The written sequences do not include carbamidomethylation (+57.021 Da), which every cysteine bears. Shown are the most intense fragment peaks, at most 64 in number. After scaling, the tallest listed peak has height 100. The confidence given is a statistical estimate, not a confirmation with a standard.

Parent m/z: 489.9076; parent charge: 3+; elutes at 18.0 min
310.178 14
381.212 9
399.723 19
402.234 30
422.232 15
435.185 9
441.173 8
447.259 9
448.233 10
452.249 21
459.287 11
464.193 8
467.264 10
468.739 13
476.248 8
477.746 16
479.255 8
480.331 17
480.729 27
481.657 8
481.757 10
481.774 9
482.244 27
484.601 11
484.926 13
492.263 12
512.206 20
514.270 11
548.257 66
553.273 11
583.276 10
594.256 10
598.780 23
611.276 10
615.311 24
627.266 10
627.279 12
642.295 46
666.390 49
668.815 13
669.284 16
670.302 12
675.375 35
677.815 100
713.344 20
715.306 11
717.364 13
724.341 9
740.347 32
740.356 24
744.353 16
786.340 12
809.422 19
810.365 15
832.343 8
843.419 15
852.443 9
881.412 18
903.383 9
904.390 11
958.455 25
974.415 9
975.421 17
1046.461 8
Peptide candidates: {"LASTHDVEYAAYK": "99%"}
Modifications: none; Theoretical neutral mass: 1466.7042 Da; Mass error: -2.2 ppm; Share of listed intensity explained: 35%; Bonds covered: 11 of 12; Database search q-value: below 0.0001; Protein: GMP synthase [glutamine-hydrolyzing] (guaA, A0A1G5E7M4); Stretches of unproven order: Y12-K13
Matched peaks:
310.178 y2
381.212 y3
435.185 internal-EYAA
441.173 internal-STHD
452.249 y4
548.257 y9++
598.780 y10++
615.311 y5
642.295 y11++
668.815 y12-H2O++
677.815 y12++
744.353 y6
843.419 y7
958.455 y8

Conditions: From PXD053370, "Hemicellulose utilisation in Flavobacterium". Source organism: Flavobacterium sp. F52. Recorded for this sample: strain: DSM2064 (UW101); material: whole cells; medium: minimal A medium with xyloglucan. The sample was digested using trypsin. Acquired on Orbitrap Fusion.